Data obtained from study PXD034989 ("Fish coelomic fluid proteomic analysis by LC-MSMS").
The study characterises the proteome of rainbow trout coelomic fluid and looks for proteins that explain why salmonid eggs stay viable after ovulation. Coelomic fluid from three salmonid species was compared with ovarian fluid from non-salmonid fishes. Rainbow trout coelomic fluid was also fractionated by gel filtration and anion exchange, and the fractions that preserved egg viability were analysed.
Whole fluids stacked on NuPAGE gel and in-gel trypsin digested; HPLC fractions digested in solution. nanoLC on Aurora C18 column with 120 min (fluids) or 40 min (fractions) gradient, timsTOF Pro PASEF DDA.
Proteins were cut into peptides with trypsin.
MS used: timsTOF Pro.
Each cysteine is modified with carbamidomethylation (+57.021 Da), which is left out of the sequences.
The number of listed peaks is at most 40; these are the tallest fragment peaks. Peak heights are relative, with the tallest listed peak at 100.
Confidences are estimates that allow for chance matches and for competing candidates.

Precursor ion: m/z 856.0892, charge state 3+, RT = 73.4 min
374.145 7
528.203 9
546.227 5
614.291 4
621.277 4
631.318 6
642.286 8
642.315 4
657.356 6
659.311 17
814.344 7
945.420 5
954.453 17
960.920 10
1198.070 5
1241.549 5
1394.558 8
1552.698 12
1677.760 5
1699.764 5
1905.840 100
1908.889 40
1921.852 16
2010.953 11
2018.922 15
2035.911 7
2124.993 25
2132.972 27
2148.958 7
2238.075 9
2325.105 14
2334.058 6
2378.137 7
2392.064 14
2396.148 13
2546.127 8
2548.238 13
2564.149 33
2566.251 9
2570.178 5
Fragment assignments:
621.277  y10^2+
657.356  b7
814.344  y6
1241.549  y10
1552.698  y13
1699.764  y14
2010.953  y17
2124.993  y18
2238.075  y19
2325.105  y20
2378.137  y21-18
2396.148  y21
2566.251  precursor
Candidate sequences:
#1 AVASLNTPLFPVDPSKDPM[Oxidation]EFM[Oxidation]K | good
Chemical formula: C115H180N26O36S2
Calculated mass: 2565.2495 Da
Precursor error: -1.5 ppm
Cleavages seen: 10 of 22
Precursor neutral mass: 2565.246 Da
Stretches of unproven order: A1-V2, P8-L9, P11-D13, P14-D17, P18-K23